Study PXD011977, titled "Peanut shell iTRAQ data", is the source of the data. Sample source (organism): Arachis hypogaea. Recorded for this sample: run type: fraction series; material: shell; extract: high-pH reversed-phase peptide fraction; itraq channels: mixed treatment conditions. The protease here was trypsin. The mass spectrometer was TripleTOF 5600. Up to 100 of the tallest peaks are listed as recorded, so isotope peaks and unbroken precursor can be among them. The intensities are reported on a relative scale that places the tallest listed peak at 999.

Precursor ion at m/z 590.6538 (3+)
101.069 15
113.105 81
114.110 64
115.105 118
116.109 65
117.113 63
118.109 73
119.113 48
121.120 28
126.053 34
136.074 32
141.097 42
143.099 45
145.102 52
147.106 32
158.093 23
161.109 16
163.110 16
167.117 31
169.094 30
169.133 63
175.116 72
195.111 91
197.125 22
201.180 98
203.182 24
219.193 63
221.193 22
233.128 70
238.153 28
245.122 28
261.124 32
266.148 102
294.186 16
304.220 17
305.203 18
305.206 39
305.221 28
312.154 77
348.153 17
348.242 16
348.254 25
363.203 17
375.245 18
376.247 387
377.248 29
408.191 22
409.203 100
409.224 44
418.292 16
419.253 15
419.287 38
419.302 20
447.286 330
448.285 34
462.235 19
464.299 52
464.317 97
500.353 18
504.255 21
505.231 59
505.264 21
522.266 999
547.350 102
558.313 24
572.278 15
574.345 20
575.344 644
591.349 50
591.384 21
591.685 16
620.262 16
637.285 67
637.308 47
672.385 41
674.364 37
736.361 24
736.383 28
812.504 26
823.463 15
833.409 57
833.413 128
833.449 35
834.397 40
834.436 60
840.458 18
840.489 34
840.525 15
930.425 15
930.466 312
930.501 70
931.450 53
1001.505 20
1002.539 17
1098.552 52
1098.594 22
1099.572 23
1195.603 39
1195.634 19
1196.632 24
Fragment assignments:
- 175.116: y(1)
- 522.266: y(4)
- 637.285: y(5)
- 736.361: y(6)
- 833.413: y(7)
- 930.466: y(8)
- 1001.505: y(9)
- 1098.552: y(10)
- 1195.603: y(11)
- 376.247: b(1)
- 447.286: b(2)
- 575.344: b(3)
- 672.385: b(4)
- 840.489: b(6)
- 158.093: y(1)-NH3
- 245.122: y(2)-NH3
- 408.191: y(3)-NH3
- 504.255: y(4)-H2O
- 505.231: y(4)-NH3
- 620.262: y(5)-NH3
- 558.313: b(3)-NH3
- 823.463: b(6)-NH3
- 348.254: a(1)
- 419.287: a(2)
- 547.350: a(3)
- 167.117: internal PP-CO
- 195.111: internal PP
- 233.128: internal PY-CO
- 261.124: internal PY
- 266.148: internal PPA
- 312.154: internal PVD
- 348.153: internal PYS
- 363.203: internal PPAP
- 136.074: Y immonium
- 113.105: tag reporter
- 114.110: tag reporter
- 115.105: tag reporter
- 116.109: tag reporter
- 117.113: tag reporter
- 118.109: tag reporter
- 119.113: tag reporter
- 121.120: tag reporter
- 377.248: b(1) M+1
- 448.285: b(2) M+1
Likeliest peptide: (+304.21)-AAQPPAPPVDPYSR
How sure: 0.99
PTMs: an iTRAQ 8-plex tag on the N-terminus
Calculated monoisotopic mass: 1768.9415 Da
Precursor neutral mass: 1768.940 Da